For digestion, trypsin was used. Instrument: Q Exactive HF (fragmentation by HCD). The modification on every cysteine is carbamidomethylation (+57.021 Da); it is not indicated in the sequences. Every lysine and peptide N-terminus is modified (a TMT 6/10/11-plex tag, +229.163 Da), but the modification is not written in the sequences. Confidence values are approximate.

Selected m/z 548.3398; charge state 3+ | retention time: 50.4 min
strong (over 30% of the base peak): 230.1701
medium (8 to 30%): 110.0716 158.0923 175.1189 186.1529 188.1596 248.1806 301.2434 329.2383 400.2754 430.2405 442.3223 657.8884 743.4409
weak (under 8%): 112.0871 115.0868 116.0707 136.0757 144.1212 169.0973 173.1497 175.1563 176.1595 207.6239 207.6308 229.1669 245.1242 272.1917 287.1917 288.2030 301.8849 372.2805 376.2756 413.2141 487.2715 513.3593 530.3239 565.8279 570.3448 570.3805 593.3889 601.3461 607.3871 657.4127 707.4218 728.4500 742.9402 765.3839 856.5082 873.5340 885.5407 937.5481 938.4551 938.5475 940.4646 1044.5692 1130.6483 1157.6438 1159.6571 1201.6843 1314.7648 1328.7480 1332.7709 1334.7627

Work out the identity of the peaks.
230.17 is intact tag; 175.12 is y_1; 329.24 is b_1; 430.24 is y_4; 301.24 is a_1; 657.89 is y_11 2+; 442.32 is b_2; 158.09 is y_1-NH3; 657.41 is b_5; 601.35 is y_10 2+; 607.39 is b_8 2+; 513.36 is b_3; 1201.68 is y_10; 1130.65 is y_9; 570.38 is b_4; 413.21 is y_4-NH3; 112.09 is immonium R-NH3; 728.45 is b_6; 565.83 is y_9 2+; 856.51 is b_7; 245.12 is y_2-NH3; 1314.76 is y_11

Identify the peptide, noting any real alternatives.
VLAGSAQKPASR (almost certain)